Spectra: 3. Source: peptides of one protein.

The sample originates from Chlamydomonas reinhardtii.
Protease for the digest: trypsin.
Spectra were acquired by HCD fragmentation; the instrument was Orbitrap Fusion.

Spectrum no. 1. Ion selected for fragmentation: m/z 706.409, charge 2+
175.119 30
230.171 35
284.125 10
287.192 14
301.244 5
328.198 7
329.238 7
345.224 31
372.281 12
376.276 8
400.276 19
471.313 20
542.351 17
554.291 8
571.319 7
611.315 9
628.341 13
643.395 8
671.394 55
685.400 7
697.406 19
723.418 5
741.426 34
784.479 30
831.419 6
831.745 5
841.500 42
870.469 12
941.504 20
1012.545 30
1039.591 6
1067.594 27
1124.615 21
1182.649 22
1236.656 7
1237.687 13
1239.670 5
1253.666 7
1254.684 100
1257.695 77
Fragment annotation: 671.394 [b5], 841.500 [b7], 230.171 [whole tag], 741.426 [y7], 345.224 [y3], 784.479 [b6], 175.119 [y1], 1012.545 [y10], 1067.594 [b9], 1124.615 [b10], 941.504 [y9], 471.313 [b3], 400.276 [b2], 697.406 [precursor-H2O++], 542.351 [b4], 287.192 [b1], 628.341 [y6], 372.281 [a2], 870.469 [y8], 284.125 [int. GPE], 611.315 [y6-NH3], 643.395 [a5], 554.291 [y5-NH3], 571.319 [y5], 328.198 [y3-NH3], 723.418 [y7-H2O]
Proposed peptide: (+229.16)-GLAAELGPEGIR - 0.99

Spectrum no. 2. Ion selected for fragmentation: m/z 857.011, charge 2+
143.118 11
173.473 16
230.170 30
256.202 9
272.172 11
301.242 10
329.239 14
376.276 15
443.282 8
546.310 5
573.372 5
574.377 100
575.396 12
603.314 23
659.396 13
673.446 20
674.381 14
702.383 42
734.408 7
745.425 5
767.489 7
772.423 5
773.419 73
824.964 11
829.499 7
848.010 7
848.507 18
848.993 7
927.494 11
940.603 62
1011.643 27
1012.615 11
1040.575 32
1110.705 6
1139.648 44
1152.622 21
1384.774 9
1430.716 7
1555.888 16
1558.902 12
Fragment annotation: 574.377 [y3], 773.419 [b5], 940.603 [y7], 1139.648 [b9], 702.383 [b4], 1040.575 [b8], 230.170 [whole tag], 1011.643 [y8], 603.314 [b3], 673.446 [y4], 848.507 [precursor-NH3++], 376.276 [y1], 329.239 [b1], 927.494 [b7], 301.242 [a1], 1384.774 [y11], 443.282 [b2], 848.010 [precursor-H2O++], 1110.705 [y9], 745.425 [a5]
Proposed peptide: (+229.16)-VNC(+57.02)VAPGIVPTK(+229.16) - 0.99

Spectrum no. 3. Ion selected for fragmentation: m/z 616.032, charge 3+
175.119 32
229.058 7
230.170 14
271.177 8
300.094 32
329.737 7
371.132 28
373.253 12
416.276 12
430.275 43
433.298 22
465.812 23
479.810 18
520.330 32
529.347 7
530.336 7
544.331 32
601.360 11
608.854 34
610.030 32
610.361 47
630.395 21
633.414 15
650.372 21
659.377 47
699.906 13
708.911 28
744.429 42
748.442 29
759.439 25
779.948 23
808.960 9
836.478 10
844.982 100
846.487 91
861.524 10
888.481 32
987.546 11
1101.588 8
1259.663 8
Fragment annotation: 659.377 [b8++], 610.361 [precursor-NH3+++], 430.275 [y4], 744.429 [b10++], 608.854 [b7++], 544.331 [b6++], 888.481 [y8], 610.030 [precursor-H2O+++], 175.119 [y1], 708.911 [b9++], 759.439 [y7], 779.948 [b11++], 650.372 [b8-H2O++], 630.395 [y6], 479.810 [b5++], 230.170 [whole tag], 699.906 [b9-H2O++], 373.253 [b3++], 987.546 [y9], 1259.663 [y12], 271.177 [y2-NH3], 1101.588 [y10], 529.347 [y5], 329.737 [b2++]
Proposed peptide: (+229.16)-K(+229.16)ASNVEETVAALR - 0.99

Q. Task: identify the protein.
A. Ketoreductase domain-containing protein (CHLRE_03g191850v5, A8IWD2).

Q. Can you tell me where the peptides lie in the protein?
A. KASNVEETVAALR (51-63), GLAAELGPEGIR (181-192), VNCVAPGIVPTK (193-204).

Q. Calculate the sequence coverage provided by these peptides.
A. In residues: 37 of 264, or 14%.